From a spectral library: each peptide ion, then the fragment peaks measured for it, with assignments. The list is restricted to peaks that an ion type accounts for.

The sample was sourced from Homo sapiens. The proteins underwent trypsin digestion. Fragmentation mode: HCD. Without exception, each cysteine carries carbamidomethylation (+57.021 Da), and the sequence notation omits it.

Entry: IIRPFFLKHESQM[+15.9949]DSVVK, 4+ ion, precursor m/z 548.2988
70.066 18 [immonium P]
72.081 40 [immonium V]
74.060 2 [y1++]
84.045 7 [immonium E-H2O]
84.081 10 [immonium K-NH3]
86.097 100 [immonium L/I]
101.071 6 [immonium Q]
102.055 5 [immonium E]
110.071 7 [immonium H]
120.080 13 [immonium F]
129.102 18 [y1-H2O]
130.086 10 [y1-NH3]
147.112 17 [y1]
199.180 8 [a2]
227.174 2 [b2]
246.180 7 [y2]
432.278 4 [y4]
456.929 3 [b11+++]
532.300 6 [prec-CH4SO++++]
532.548 9 [prec-CH4SO++++ 13C]
544.041 5 [prec-NH3++++]
544.292 7 [prec-NH3++++ 13C]
567.848 4 [b9-H2O++]
588.263 3 [y10++]
615.974 3 [b15+++]
627.398 4 [b5]
630.343 2 [y6-CH4SO]
693.031 6 [y17+++]
694.342 4 [y6]
748.921 2 [b12++]
774.458 3 [b6]
Probability correct: 0.99

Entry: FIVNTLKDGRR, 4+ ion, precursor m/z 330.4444
112.087 2 [immonium R-NH3]
120.081 100 [immonium F]
130.086 4 [y3+++]
175.118 10 [y1]
185.164 12 [int IV-CO]
188.103 2 [int NT-CO]
194.624 27 [y3++]
198.086 2 [int NT-H2O]
213.159 2 [int IV]
214.118 4 [int VN]
216.098 4 [int NT]
233.163 18 [a2]
316.185 5 [y5++]
353.539 3 [y9+++]
371.214 2 [y3-NH3]
372.726 6 [y6++]
388.241 7 [y3]
391.233 2 [y10+++]
423.249 18 [y7++]
458.260 3 [int TLKD]
471.266 10 [y8-H2O++]
471.760 16 [y8-NH3++]
480.271 48 [y8++]
485.259 2 [y4-H2O]
520.802 4 [y9-H2O++]
521.297 5 [y9-NH3++]
529.805 19 [y9++]
613.351 2 [y5-H2O]
614.332 3 [y5-NH3]
671.369 3 [b6-NH3]
Probability correct: 0.99

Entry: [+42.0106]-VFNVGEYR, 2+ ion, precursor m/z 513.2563
72.081 34 [immonium V]
84.045 25 [immonium E-H2O]
102.055 19 [immonium E]
114.092 100 [a1]
120.081 26 [immonium F]
136.076 28 [immonium Y]
175.119 9 [y1]
261.159 61 [a2]
262.118 6 [int FN]
271.145 14 [b2-H2O]
289.154 24 [b2]
338.182 22 [y2]
403.197 26 [b3]
524.245 50 [y4]
623.314 30 [y5]
720.329 11 [y6-NH3]
737.356 94 [y6]
867.397 8 [y7-NH3]
884.425 20 [y7]
Probability correct: 0.99

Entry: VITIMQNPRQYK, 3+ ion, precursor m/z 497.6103
70.066 26 [immonium P]
72.081 49 [immonium V]
74.060 5 [y1++]
84.045 7 [immonium Q-NH3]
84.081 8 [immonium K-NH3]
86.097 100 [immonium L/I]
87.056 3 [immonium N]
101.071 7 [immonium Q]
104.053 24 [immonium M]
129.102 11 [y1-H2O]
130.086 4 [y1-NH3]
136.075 18 [immonium Y]
147.112 8 [y1]
185.164 38 [a2]
187.143 22 [int IT-CO]
212.103 3 [int NP]
213.159 10 [b2]
215.138 13 [int IT]
260.105 6 [int MQ]
467.245 3 [y7++]
532.767 13 [y8++]
589.310 5 [y9++]
639.832 16 [y10++]
691.388 5 [y5]
805.433 3 [y6]
Probability correct: 0.99